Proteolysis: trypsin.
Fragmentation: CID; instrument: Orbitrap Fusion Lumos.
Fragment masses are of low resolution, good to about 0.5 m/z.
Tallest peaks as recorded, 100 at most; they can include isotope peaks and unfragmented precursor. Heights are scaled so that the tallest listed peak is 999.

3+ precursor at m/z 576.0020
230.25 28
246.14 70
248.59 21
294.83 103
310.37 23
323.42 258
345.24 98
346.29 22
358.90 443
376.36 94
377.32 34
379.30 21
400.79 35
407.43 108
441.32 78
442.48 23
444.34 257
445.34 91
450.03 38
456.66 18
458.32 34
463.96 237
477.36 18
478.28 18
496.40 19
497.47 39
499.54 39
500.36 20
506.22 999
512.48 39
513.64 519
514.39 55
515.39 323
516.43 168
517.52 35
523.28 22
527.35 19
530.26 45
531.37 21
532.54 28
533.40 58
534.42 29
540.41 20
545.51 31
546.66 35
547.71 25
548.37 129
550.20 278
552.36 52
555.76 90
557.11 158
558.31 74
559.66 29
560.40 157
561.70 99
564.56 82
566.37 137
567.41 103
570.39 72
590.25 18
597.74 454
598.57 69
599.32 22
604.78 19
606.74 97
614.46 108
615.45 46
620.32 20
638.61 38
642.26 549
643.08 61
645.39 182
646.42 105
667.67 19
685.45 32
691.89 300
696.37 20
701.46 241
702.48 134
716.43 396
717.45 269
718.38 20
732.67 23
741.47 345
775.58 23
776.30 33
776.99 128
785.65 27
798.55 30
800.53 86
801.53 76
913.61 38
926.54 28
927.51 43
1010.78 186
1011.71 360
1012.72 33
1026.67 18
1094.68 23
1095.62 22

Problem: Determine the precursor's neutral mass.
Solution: Multiplying (m/z − 1.00728) by 3 gives a neutral mass of 1724.984 Da.

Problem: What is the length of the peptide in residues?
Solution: 16 residues long.

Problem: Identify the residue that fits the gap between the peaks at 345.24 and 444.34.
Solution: A residue mass of 99.07, that of valine (V), matches the observed gap of 99.10.

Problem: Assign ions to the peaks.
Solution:
246.14  y2
345.24  y3
444.34  y4
515.39  y5
614.46  y6
701.46  y7
800.53  y8
400.79  y8++
913.61  y9
1010.78  y10
506.22  y10++
441.32  b3
294.83  b4++
645.39  b5
323.42  b5++
716.43  b6
358.90  b6++
407.43  b7++
926.54  b8
463.96  b8++
513.64  b9++
557.11  b10++
606.74  b11++
642.26  b12++
1094.68  b10-H2O
560.40  a4
442.48  b3 13C
445.34  y4 13C
615.45  y6 13C
702.48  y7 13C

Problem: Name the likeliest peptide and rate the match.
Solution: (tmt)-GPGM(ox)GAPLVSVAVVAR
Assignment confidence: 0.99
Could also be: none